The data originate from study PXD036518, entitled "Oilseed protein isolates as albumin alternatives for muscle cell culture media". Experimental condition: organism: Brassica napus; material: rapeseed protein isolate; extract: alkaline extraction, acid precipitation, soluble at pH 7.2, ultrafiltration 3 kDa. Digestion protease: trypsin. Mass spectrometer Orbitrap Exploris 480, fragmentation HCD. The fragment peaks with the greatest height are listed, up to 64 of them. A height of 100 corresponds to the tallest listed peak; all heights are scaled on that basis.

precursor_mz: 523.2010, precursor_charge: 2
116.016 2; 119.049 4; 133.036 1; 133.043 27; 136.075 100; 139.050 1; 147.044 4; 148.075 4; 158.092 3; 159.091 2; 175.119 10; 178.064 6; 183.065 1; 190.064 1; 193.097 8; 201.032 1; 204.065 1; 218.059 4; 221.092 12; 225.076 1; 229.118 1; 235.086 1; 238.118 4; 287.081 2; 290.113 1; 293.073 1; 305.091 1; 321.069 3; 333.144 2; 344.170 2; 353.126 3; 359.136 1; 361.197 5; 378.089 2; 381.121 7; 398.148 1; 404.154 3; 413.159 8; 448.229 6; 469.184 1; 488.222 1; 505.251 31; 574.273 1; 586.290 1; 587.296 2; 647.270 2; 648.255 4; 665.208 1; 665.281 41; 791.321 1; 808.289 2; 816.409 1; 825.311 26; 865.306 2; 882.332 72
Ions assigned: 175.119 -> y1 +R; 361.197 -> y2 +W; 448.229 -> y3 +S; 505.251 -> y4 +G; 665.281 -> y5 +C(+57.02); 333.144 -> y5²⁺; 825.311 -> y6 +C(+57.02); 413.159 -> y6²⁺; 882.332 -> y7 +G; 221.092 -> b2 +YG; 381.121 -> b3 +C(+57.02); 158.092 -> y1-NH3; 344.170 -> y2-NH3; 488.222 -> y4-NH3; 647.270 -> y5-H2O; 648.255 -> y5-NH3; 808.289 -> y6-NH3; 404.154 -> y6-H2O²⁺; 865.306 -> y7-NH3; 193.097 -> a2; 353.126 -> a3; 190.064 -> int. GC(+57.02)-CO; 218.059 -> int. GC(+57.02); 287.081 -> int. C(+57.02)GS-H2O; 293.073 -> int. C(+57.02)C(+57.02)-CO; 305.091 -> int. C(+57.02)GS; 321.069 -> int. C(+57.02)C(+57.02); 378.089 -> int. GC(+57.02)C(+57.02); 133.043 -> imm C(cam); 136.075 -> imm Y; 159.091 -> imm W
Top hit: YGC(+57.02)C(+57.02)GSWR
P(correct): 0.99
Modified residues: carbamidomethylation on C3 and carbamidomethylation on C4 | Calculated mass: 1044.3906 Da | Mass error: -3.0 ppm | Matched intensity: 89% | Bonds covered: 7 of 7 | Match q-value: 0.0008 | Measured neutral mass: 1044.387 Da